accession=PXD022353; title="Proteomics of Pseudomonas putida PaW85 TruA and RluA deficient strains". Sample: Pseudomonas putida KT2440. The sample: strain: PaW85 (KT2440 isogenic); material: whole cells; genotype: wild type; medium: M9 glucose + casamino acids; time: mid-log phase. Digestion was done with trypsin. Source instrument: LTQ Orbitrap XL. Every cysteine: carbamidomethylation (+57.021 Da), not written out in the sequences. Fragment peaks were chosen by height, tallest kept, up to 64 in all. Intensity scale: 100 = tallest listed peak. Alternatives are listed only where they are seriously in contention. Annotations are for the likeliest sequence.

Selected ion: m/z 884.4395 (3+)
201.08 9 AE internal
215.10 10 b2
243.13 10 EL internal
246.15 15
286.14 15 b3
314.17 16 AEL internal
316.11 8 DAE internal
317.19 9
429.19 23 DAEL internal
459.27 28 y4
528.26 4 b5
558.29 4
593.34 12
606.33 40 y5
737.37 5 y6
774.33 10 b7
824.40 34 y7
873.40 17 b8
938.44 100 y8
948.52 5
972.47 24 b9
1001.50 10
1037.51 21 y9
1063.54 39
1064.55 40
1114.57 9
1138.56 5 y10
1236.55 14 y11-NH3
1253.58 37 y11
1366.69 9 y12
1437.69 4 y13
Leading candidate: VDAELMDVVLEALDTVNSMFGQVR
Reliability: 0.99
Alternative assignments: nothing close
PTMs: none | Precursor mass error: -0.6 ppm | Share of listed intensity explained: 76% | Protein: Chemotaxis protein CheA (cheA, Q88EW4) | Protein positions: 84-107 | Taxon: Pseudomonas putida | Precursor neutral mass: 2650.297 Da | Stretches of unproven order: V1-D2, E4-L5, M6-D7, L10-E11, G21-R24